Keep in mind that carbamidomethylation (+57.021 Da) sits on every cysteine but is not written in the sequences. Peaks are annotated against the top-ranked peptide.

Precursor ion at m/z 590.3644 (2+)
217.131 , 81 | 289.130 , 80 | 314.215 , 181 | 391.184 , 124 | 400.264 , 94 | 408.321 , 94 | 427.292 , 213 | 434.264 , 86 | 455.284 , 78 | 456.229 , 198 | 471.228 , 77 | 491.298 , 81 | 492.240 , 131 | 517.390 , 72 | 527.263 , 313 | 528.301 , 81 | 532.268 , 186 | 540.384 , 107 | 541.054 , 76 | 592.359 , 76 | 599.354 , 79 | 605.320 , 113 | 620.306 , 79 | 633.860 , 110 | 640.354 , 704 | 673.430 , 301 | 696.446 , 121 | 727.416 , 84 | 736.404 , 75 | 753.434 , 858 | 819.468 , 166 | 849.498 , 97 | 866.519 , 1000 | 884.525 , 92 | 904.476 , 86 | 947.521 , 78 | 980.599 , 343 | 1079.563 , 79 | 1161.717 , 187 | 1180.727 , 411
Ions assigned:
m/z 427.292: b_4+
m/z 456.229: y_4+
m/z 527.263: y_5+
m/z 540.384: b_5+
m/z 640.354: y_6+
m/z 736.404: y_7-NH3+
m/z 753.434: y_7+
m/z 849.498: y_8-NH3+
m/z 866.519: y_8+
Proposed peptides: {"TVILLLAHGSR": "near certain, 99%"}
Mods: none | Theoretical neutral mass: 1178.7135 Da | Matched intensity: 48% | Source protein: Arf-GAP with GTPase, ANK repeat and PH domain-containing protein 1 (Agap1, Q8BXK8) | Species: Mus musculus

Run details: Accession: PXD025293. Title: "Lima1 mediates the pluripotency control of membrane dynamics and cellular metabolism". The sample comes from Mus musculus. Digested with trypsin. Acquisition instrument: timsTOF Pro. Processing: isotope clusters collapsed and converted to charge 1; other peaks left as measured.